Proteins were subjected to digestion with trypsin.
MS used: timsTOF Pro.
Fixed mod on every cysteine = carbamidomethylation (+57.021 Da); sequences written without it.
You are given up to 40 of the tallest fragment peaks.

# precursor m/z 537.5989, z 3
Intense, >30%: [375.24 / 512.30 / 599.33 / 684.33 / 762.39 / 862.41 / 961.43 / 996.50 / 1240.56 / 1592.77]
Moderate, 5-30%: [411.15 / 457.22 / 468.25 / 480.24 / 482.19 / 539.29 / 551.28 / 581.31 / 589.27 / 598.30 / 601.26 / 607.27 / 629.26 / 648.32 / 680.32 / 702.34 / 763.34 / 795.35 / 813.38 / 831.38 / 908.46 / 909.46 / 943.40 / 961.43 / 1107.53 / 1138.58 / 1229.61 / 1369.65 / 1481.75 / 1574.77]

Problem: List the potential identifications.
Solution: ELDKESFYSHVTR
Posterior probability: 99%

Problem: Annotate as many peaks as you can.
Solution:
  599.33 y5
  762.39 y6
  512.30 y4
  684.33 b6-H2O
  996.50 y8
  375.24 y3
  909.46 y7
  468.25 b4-H2O
  581.31 y5-H2O
  702.34 b6
  1481.75 y12
  1107.53 y9-H2O